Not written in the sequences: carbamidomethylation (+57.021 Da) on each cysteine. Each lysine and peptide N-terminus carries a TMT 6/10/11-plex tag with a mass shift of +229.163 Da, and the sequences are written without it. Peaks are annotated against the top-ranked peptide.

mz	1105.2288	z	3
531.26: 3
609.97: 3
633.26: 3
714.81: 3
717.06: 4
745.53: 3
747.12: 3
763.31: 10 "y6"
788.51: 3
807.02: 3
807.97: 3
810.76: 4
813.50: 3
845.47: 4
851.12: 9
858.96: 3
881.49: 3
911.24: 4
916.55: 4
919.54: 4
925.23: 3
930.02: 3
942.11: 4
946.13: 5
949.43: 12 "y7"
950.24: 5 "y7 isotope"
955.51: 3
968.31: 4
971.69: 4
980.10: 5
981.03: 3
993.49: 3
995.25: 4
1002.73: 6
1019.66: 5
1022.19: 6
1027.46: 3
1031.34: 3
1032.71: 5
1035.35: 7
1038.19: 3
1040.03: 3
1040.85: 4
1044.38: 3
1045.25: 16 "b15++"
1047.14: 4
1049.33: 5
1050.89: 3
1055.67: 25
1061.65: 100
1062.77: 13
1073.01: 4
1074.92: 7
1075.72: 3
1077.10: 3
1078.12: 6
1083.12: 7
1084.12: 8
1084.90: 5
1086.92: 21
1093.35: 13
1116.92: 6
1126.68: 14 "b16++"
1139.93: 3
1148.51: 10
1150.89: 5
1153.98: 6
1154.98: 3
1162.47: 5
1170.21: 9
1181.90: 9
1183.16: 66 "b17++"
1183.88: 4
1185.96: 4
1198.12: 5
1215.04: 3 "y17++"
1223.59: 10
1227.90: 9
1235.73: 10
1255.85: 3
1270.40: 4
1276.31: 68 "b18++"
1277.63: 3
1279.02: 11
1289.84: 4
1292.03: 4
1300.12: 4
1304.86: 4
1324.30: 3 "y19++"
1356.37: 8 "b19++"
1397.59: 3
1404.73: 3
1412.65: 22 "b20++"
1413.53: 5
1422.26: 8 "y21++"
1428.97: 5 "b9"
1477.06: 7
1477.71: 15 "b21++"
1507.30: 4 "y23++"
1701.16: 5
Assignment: AGIPVFAWKGETDEEYLWCIEQTL
Confidence in the match: 99%
Modified residues: only the fixed ones | Molecular formula: C148[13C]8H231N31[15N]2O44S | Calculated mass: 3312.6782 Da | Precursor error: -4.1 ppm | Matched intensity: 32% | From protein: Adenosylhomocysteinase (Ahcy, P10760) | Cleavage: one end was not made by the enzyme

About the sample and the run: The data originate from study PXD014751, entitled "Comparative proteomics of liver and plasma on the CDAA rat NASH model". In terms of species, the sample is from Rattus norvegicus. Experimental condition: strain: Han Wistar (RjHan:WI); time: 12 weeks on diet; diet: CDAA and CSAA animals mixed in one TMT plex. Cleavage enzyme: trypsin. Fragmentation was carried out by CID, with Orbitrap Fusion Lumos as the instrument. Fragment masses are of low resolution, good to about 0.5 m/z.